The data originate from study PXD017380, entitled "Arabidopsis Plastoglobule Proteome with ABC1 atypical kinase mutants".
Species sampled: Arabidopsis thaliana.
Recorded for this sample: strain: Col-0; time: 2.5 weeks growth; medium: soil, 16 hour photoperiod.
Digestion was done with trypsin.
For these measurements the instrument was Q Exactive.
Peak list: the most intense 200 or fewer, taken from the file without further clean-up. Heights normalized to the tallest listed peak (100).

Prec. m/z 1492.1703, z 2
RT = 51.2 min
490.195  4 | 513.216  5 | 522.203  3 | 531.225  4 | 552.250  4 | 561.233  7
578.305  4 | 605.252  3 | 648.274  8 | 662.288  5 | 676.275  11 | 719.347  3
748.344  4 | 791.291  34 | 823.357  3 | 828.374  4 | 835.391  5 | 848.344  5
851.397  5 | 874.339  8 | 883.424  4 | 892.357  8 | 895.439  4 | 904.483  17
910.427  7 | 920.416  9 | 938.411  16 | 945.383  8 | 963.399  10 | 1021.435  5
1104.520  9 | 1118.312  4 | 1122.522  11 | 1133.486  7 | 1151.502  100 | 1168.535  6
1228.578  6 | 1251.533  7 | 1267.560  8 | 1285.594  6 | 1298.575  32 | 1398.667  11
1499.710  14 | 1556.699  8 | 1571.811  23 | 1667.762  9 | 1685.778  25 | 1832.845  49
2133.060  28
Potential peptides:
- YLGPFSGESPSYLTGEFPGDYGWDTAGL 90%
Molecular formula: C139H187N29O45
Theoretical neutral mass: 2982.3236 Da
Share of listed intensity explained: 55%
Bonds covered: 9 of 27
Residues the ladder does not order: Y1-F5, S6-E8, S9-S11, G15-E16, P18-Y21, G22-L28
Assignments: 719.35 is y7, 1151.50 is y11, 1298.58 is y12, 578.31 is b5, 851.40 is b8, 1122.52 is b11, 1285.59 is b12, 1398.67 is b13, 1499.71 is b14, 1685.78 is b16, 1832.85 is b17, 1133.49 is y11-H2O, 920.42 is b9-H2O, 1104.52 is b11-H2O, 1267.56 is b12-H2O, 1667.76 is b16-H2O, 490.20 is int(PGDYG), 522.20 is int(DYGW), 676.28 is int(PGDYGW)